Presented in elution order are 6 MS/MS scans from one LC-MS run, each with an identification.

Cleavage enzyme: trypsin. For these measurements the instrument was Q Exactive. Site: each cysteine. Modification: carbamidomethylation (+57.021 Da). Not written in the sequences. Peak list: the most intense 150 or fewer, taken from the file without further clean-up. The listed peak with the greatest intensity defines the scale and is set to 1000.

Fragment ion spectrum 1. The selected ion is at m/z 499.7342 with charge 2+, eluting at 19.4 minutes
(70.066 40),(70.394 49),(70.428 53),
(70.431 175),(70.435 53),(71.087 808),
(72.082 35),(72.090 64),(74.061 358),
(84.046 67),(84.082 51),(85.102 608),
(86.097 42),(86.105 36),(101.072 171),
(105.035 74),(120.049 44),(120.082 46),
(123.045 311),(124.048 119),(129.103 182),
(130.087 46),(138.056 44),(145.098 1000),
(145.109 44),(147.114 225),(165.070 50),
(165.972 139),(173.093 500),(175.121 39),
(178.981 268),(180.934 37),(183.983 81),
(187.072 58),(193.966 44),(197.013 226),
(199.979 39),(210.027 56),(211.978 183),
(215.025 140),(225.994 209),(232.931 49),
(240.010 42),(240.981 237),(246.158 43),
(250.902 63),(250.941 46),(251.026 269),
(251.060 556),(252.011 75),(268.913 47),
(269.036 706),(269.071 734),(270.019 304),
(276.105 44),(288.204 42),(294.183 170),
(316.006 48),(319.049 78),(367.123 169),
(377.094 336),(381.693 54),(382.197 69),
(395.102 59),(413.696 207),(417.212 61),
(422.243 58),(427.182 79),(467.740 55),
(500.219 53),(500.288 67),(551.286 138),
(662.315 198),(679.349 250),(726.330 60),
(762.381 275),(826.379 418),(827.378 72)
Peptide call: TAM[+15.9949]QEQFK
Probability correct: 0.99
Monoisotopic mass: 997.4539 Da; Explained intensity: 35%; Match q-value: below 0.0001; Neutral mass: 997.454 Da
Ions assigned:
* 74.061 = a1
* 84.046 = E-H2O immonium
* 84.082 = K-NH3 immonium
* 101.072 = Q immonium
* 120.082 = F immonium
* 129.103 = y1-H2O
* 130.087 = y1-NH3
* 145.098 = a2
* 147.114 = y1
* 173.093 = b2
* 294.183 = y2
* 381.693 = y6-CH4SO 2+
* 413.696 = y6 2+
* 422.243 = y3
* 467.740 = prec-CH4SO 2+
* 551.286 = y4
* 662.315 = y5-NH3
* 679.349 = y5
* 762.381 = y6-CH4SO
* 826.379 = y6
* 827.378 = y6 13C

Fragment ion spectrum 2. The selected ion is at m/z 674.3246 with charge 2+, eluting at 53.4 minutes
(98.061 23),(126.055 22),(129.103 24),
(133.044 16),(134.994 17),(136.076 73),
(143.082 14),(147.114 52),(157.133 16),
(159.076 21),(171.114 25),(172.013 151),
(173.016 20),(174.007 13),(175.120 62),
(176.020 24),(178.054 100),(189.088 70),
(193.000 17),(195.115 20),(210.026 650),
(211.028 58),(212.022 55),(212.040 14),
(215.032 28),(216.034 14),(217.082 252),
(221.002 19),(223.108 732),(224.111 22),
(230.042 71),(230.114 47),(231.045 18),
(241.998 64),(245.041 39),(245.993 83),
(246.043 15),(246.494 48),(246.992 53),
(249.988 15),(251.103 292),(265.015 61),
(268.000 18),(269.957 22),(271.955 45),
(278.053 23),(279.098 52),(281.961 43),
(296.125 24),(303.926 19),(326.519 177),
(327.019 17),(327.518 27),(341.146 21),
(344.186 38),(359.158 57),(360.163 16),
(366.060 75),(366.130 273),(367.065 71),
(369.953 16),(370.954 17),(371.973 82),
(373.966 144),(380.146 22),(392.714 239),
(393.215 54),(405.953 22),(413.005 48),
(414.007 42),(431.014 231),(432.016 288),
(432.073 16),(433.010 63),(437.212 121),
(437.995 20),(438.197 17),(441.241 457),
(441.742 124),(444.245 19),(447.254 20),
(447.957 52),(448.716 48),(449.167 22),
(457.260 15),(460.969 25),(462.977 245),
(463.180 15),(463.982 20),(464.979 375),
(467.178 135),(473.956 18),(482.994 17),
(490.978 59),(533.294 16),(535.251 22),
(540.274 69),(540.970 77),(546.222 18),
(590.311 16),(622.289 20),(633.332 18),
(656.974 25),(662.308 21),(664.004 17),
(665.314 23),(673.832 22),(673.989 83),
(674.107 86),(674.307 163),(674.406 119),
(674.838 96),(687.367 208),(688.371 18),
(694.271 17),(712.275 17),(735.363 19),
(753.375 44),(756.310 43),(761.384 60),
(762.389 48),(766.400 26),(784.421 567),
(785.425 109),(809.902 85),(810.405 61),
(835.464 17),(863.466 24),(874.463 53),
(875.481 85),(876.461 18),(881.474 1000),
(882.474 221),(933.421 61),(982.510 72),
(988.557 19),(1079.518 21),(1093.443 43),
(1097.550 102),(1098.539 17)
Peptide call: SYDTPPPGGESLK
Probability correct: 0.99
Monoisotopic mass: 1346.6354 Da; Explained intensity: 47%; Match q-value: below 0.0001; Neutral mass: 1346.635 Da
Ions assigned:
* 129.103 = y1-H2O
* 136.076 = Y immonium
* 147.114 = y1
* 189.088 = internal DT-CO
* 195.115 = internal PP
* 217.082 = internal DT
* 223.108 = a2
* 224.111 = a2 13C
* 251.103 = b2
* 279.098 = internal YD
* 341.146 = internal PGGE
* 344.186 = y7 2+
* 366.130 = b3
* 380.146 = internal YDT
* 392.714 = y8 2+
* 393.215 = internal TPPP
* 438.197 = internal PPGGE
* 441.241 = y9 2+
* 441.742 = y9 2+ 13C
* 449.167 = b4-H2O
* 467.178 = b4
* 533.294 = y5
* 535.251 = internal PPPGGE
* 540.274 = y11-H2O 2+
* 546.222 = b5-H2O
* 590.311 = y6
* 665.314 = prec-H2O 2+
* 687.367 = y7
* 688.371 = y7 13C
* 784.421 = y8
* 785.425 = y8 13C
* 863.466 = y9-H2O
* 881.474 = y9
* 882.474 = y9 13C
* 1097.550 = y11

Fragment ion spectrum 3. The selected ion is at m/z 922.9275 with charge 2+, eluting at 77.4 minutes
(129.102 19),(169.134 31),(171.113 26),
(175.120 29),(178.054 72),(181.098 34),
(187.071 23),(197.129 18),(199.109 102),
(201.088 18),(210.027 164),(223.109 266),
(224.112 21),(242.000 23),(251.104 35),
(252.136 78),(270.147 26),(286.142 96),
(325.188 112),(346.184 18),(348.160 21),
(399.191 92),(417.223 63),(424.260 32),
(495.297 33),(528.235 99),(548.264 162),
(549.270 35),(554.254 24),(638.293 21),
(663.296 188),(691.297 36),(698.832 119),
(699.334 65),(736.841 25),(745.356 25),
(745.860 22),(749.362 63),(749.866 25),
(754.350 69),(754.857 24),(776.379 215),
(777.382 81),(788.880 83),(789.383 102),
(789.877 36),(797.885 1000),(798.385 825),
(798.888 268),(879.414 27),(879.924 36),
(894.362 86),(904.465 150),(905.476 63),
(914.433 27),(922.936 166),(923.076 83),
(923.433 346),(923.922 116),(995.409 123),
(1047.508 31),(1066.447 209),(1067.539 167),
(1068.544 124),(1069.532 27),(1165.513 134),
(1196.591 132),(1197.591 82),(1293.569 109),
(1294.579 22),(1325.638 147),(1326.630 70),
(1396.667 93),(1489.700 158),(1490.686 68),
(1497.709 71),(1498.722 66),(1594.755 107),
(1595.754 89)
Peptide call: SYPTAEEYKLDMANGR
Probability correct: 0.99
Monoisotopic mass: 1843.8411 Da; Explained intensity: 76%; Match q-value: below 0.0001; Neutral mass: 1843.840 Da
Ions assigned:
* 171.113 = internal PT-CO
* 175.120 = y1
* 181.098 = internal PT-H2O
* 199.109 = internal PT
* 201.088 = internal AE
* 223.109 = a2
* 224.112 = a2 13C
* 251.104 = b2
* 252.136 = internal PTA-H2O
* 270.147 = internal PTA
* 346.184 = y3
* 348.160 = b3
* 399.191 = internal PTAE
* 417.223 = y4
* 528.235 = internal PTAEE
* 548.264 = y5
* 549.270 = y5 13C
* 663.296 = y6
* 691.297 = internal PTAEEY
* 698.832 = y12 2+
* 699.334 = y12 2+ 13C
* 749.362 = y13 2+
* 749.866 = y13 2+ 13C
* 776.379 = y7
* 777.382 = y7 13C
* 788.880 = y14-H2O 2+
* 789.383 = y14-NH3 2+
* 789.877 = y14-NH3 2+ 13C
* 797.885 = y14 2+
* 798.385 = y14 2+ 13C
* 798.888 = y14 2+ 13C2
* 879.414 = y15 2+
* 879.924 = y15 2+ 13C
* 904.465 = y8
* 905.476 = y8 13C
* 914.433 = prec-NH3 2+
* 922.936 = prec 2+
* 923.433 = prec 2+ 13C
* 1067.539 = y9
* 1068.544 = y9 13C
* 1196.591 = y10
* 1197.591 = y10 13C
* 1325.638 = y11
* 1326.630 = y11 13C
* 1396.667 = y12
* 1497.709 = y13
* 1498.722 = y13 13C
* 1594.755 = y14
* 1595.754 = y14 13C

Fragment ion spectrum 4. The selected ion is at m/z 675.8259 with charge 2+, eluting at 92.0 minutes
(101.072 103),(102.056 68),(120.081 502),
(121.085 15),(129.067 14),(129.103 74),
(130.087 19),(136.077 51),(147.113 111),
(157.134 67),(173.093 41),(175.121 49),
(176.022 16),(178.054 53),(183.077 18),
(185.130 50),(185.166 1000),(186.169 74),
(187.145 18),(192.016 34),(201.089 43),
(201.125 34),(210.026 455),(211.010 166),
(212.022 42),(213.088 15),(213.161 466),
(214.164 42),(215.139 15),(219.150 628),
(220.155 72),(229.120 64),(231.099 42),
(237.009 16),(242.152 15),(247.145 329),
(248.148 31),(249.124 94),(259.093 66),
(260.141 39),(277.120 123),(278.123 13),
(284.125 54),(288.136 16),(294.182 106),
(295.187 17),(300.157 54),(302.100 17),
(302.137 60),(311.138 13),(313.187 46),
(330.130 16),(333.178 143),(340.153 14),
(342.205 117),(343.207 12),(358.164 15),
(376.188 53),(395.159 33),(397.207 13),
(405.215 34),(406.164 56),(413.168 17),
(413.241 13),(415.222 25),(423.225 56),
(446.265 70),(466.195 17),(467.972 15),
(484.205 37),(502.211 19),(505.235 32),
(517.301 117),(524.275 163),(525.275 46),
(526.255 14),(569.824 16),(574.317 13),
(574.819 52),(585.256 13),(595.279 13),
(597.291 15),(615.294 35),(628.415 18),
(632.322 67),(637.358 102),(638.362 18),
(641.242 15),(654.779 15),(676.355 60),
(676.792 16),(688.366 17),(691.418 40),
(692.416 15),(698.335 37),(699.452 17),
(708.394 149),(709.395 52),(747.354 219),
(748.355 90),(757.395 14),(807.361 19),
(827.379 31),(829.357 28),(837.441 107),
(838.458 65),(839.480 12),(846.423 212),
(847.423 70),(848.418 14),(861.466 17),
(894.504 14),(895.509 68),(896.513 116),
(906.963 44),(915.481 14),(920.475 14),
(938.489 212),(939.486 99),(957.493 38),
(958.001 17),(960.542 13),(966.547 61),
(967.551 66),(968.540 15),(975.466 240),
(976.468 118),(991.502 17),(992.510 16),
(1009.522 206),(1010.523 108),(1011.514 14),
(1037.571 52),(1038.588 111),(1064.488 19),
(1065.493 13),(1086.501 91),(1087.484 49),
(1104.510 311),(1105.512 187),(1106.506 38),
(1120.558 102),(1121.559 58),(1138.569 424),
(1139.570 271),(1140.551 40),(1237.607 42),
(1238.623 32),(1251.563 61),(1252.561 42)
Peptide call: VFEEVDDALGEK
Probability correct: 0.99
Monoisotopic mass: 1349.6351 Da; Explained intensity: 35%; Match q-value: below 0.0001; Neutral mass: 1349.637 Da
Ions assigned:
* 102.056 = E immonium
* 120.081 = F immonium
* 121.085 = F immonium 13C
* 129.103 = y1-H2O
* 130.087 = y1-NH3
* 147.113 = y1
* 219.150 = a2
* 220.155 = a2 13C
* 242.152 = internal ALG
* 247.145 = b2
* 248.148 = b2 13C
* 300.157 = internal DAL
* 302.100 = internal DDA
* 330.130 = internal VDD
* 333.178 = y3
* 340.153 = internal EEV-H2O
* 358.164 = internal EEV
* 376.188 = b3
* 406.164 = internal FEE
* 446.265 = y4
* 505.235 = b4
* 517.301 = y5
* 632.322 = y6
* 747.354 = y7
* 748.355 = y7 13C
* 846.423 = y8
* 847.423 = y8 13C
* 975.466 = y9
* 976.468 = y9 13C
* 1086.501 = y10-H2O
* 1087.484 = y10-NH3
* 1104.510 = y10
* 1105.512 = y10 13C
Probable second peptide in the scan: LVEATEALTEFK (2+), giving b2 213.161, y2 294.182, b3 342.205, b4 413.241, y3 423.225, y4 524.275, y5 637.358, y6 708.394, y7 837.441, y8 938.489, y9 1009.522, y10 1138.569

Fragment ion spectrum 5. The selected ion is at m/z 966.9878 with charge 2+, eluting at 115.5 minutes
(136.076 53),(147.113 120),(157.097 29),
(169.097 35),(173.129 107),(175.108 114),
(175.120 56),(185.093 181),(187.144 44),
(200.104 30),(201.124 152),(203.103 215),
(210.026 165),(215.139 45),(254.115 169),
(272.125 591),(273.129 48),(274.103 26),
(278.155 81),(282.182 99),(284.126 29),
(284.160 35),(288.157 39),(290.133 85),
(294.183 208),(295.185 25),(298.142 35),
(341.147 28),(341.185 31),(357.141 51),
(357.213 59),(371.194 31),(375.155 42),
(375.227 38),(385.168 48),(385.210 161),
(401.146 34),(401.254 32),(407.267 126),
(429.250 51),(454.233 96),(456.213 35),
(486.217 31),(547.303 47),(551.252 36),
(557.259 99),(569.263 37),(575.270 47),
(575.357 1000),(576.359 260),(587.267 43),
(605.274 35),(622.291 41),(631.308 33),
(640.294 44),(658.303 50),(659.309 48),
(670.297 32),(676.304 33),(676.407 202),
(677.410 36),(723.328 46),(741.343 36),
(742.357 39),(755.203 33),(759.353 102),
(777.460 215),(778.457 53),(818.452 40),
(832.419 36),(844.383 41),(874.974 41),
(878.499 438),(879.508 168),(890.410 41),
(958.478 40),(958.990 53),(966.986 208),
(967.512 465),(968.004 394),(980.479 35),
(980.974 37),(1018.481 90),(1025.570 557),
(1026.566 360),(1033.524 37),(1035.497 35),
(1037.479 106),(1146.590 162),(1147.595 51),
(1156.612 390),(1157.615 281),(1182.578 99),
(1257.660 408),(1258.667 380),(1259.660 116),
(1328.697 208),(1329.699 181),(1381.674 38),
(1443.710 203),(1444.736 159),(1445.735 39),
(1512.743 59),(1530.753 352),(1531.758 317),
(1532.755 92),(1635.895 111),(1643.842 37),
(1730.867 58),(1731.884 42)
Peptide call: TTSLSDATMFTTTPALFK
Probability correct: 0.99
Monoisotopic mass: 1931.9550 Da; Explained intensity: 70%; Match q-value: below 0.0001; Neutral mass: 1931.961 Da
Ions assigned:
* 147.113 = y1
* 169.097 = internal PA
* 173.129 = internal SL-CO
* 175.108 = a2
* 185.093 = b2-H2O
* 201.124 = internal SL
* 203.103 = b2
* 272.125 = b3-H2O
* 273.129 = b3-H2O 13C
* 274.103 = internal SDA
* 282.182 = internal PAL
* 288.157 = internal SLS
* 290.133 = b3
* 294.183 = y2
* 295.185 = y2 13C
* 371.194 = internal TTPA
* 375.155 = internal SDAT
* 385.210 = b4-H2O
* 407.267 = y3
* 429.250 = internal PALF
* 575.357 = y5
* 576.359 = y5 13C
* 587.267 = b6-H2O
* 605.274 = b6
* 658.303 = b7-H2O
* 676.407 = y6
* 677.410 = y6 13C
* 759.353 = b8-H2O
* 777.460 = y7
* 778.457 = y7 13C
* 878.499 = y8
* 879.508 = y8 13C
* 958.478 = prec-NH3 2+
* 966.986 = prec 2+
* 1025.570 = y9
* 1026.566 = y9 13C
* 1156.612 = y10
* 1157.615 = y10 13C
* 1257.660 = y11
* 1258.667 = y11 13C
* 1259.660 = y11 13C2
* 1328.697 = y12
* 1329.699 = y12 13C
* 1443.710 = y13
* 1512.743 = y14-H2O
* 1530.753 = y14
* 1531.758 = y14 13C
* 1532.755 = y14 13C2
* 1643.842 = y15
* 1730.867 = y16
* 1731.884 = y16 13C

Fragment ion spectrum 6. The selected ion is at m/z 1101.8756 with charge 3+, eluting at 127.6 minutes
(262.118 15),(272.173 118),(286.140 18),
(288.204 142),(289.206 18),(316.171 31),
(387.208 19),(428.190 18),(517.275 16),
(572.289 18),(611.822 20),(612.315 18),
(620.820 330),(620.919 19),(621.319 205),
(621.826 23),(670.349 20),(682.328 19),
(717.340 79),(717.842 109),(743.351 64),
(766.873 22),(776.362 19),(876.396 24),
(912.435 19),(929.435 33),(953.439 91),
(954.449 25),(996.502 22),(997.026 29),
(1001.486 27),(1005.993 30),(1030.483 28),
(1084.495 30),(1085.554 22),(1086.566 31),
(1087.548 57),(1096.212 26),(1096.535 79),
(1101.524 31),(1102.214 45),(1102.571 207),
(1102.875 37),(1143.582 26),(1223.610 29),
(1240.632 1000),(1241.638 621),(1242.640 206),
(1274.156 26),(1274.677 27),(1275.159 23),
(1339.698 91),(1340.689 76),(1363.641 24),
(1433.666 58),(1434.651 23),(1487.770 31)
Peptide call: AMLAGNNAWTAFNAVGDLFVPGPTGTNVNDLR
Probability correct: 0.90
Monoisotopic mass: 3302.6142 Da; Explained intensity: 69%; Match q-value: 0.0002; Neutral mass: 3302.605 Da
Ions assigned:
* 262.118 = internal FN
* 286.140 = internal GDL
* 288.204 = y2
* 289.206 = y2 13C
* 316.171 = b3
* 387.208 = b4
* 517.275 = y4
* 572.289 = y11 2+
* 611.822 = y12-H2O 2+
* 612.315 = y12-NH3 2+
* 620.820 = y12 2+
* 621.319 = y12 2+ 13C
* 621.826 = y12 2+ 13C2
* 670.349 = y13 2+
* 743.351 = b8
* 929.435 = b9
* 1030.483 = b10
* 1084.495 = b11-NH3
* 1086.566 = y10
* 1096.212 = prec-NH3 3+
* 1143.582 = y11
* 1223.610 = y12-NH3
* 1240.632 = y12
* 1241.638 = y12 13C
* 1242.640 = y12 13C2
* 1339.698 = y13
* 1433.666 = b14